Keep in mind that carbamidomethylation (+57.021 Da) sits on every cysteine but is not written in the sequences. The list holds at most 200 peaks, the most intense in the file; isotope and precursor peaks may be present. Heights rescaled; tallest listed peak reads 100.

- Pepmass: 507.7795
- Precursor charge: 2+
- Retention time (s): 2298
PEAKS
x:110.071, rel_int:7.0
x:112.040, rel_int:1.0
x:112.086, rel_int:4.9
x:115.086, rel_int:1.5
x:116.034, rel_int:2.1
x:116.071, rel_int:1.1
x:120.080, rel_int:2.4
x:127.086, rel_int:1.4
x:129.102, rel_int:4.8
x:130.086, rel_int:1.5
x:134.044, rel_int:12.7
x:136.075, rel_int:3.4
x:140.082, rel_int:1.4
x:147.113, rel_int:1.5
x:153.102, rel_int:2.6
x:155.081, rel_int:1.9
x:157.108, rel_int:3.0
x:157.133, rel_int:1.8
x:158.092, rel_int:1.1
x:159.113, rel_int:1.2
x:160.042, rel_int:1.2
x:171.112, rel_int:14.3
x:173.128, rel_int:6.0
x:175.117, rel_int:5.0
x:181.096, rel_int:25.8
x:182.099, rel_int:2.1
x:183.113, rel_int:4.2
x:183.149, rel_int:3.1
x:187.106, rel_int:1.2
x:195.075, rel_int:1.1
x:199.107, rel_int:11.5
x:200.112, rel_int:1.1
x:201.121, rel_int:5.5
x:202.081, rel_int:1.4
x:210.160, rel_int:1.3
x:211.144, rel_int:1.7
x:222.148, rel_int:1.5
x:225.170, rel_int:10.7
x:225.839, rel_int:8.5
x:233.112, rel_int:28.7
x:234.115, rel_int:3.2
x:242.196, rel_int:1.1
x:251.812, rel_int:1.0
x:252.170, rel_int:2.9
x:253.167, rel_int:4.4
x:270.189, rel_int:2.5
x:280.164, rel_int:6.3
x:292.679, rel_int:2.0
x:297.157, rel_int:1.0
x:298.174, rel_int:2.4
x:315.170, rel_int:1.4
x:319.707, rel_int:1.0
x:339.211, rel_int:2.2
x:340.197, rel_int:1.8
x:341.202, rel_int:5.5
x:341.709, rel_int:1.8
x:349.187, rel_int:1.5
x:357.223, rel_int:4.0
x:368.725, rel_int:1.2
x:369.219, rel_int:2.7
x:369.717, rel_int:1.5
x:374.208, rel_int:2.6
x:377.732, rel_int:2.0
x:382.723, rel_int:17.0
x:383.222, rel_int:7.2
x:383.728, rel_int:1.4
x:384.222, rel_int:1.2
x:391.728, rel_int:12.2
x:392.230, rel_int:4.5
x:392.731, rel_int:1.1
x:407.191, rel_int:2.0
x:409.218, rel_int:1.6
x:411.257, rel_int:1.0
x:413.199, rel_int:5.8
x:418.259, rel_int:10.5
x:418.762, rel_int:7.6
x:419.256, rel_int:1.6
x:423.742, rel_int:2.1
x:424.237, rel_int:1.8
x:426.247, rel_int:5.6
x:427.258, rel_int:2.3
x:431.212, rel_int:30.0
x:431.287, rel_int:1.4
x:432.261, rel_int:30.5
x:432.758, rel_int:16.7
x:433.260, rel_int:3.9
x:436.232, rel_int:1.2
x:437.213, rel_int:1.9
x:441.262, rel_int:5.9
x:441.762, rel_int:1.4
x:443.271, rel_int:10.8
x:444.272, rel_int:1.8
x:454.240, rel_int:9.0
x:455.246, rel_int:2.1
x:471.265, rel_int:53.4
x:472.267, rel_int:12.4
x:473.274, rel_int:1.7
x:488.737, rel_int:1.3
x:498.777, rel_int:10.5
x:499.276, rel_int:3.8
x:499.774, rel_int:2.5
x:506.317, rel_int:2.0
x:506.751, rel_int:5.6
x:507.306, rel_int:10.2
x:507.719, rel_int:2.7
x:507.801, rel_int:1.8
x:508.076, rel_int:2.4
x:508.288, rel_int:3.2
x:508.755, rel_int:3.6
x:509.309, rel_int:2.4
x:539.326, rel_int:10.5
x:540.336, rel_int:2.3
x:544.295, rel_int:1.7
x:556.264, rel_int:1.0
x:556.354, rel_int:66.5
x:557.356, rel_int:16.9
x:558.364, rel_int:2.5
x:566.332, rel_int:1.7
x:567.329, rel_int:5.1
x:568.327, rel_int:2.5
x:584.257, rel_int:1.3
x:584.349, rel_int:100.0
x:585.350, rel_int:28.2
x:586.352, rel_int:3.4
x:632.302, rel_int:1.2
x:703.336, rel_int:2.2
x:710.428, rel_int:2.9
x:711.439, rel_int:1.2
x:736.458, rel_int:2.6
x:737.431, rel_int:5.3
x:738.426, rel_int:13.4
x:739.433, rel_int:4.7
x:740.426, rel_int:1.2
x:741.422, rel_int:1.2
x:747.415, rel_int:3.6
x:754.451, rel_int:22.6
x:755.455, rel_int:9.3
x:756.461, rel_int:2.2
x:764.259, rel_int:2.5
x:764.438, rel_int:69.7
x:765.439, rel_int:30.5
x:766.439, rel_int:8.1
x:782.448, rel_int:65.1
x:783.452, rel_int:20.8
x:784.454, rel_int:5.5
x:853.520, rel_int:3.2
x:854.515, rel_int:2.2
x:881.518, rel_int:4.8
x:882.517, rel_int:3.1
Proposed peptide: RLSNLPTVD (confidence 99%)
Formula: C43H75N13O15; Calculated monoisotopic mass: 1013.5506 Da; Matched intensity: 77%; Cleavages seen: 7 of 8; Source protein: Protein polybromo-1 (PBRM1, Q86U86); Organism: Homo sapiens; Observed mass: 1013.544 Da; Termini: one end was not made by the enzyme; Order not shown by the fragments: R1-L2
Fragment annotation: imm(R-NH3) (112.086); y1-H2O (116.034); y1 (134.044); PT-CO internal (171.112); LS-CO internal (173.128); PT-H2O internal (181.096); PT-H2O internal 13C (182.099); LS-H2O internal (183.113); LP-CO internal (183.149); PT internal (199.107); PT internal 13C (200.112); LS internal (201.121); SN internal (202.081); LP internal (211.144); y2 (233.112); y2 13C (234.115); a2 (242.196); b2-NH3 (253.167); b2 (270.189); PTV-H2O internal (280.164); b5++ (292.679); PTV internal (298.174); b3-H2O (339.211); b3-NH3 (340.197); b6++ (341.202); b3 (357.223); b7-H2O++ (382.723); b7-H2O++ 13C (383.222); b7-H2O++ 13C2 (383.728); b7++ (391.728); b7++ 13C (392.230); b7++ 13C2 (392.731); LPTV internal (411.257); y4-H2O (413.199); y4 (431.212); b8-H2O++ (432.261); b8++ (441.262); b8++ 13C (441.762); a4 (443.271); a4 13C (444.272); b4-NH3 (454.240); b4-NH3 13C (455.246); b4 (471.265); b4 13C (472.267); b4 13C2 (473.274); precursor-H2O++ (498.777); precursor-H2O++ 13C (499.276); precursor-H2O++ 13C2 (499.774); y5 (544.295); a5 (556.354); a5 13C (557.356); a5 13C2 (558.364); b5 (584.349); b5 13C (585.350); b5 13C2 (586.352); a7 (754.451); a7 13C (755.455); a7 13C2 (756.461); b7-H2O (764.438); b7-H2O 13C (765.439); b7-H2O 13C2 (766.439); b7 (782.448); b7 13C (783.452); b7 13C2 (784.454); a8 (853.520); b8 (881.518); b8 13C (882.517)

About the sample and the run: The analysed material came from Homo sapiens. Digestion enzyme: trypsin. The fragmentation method was HCD, and the measurements were made on Q Exactive.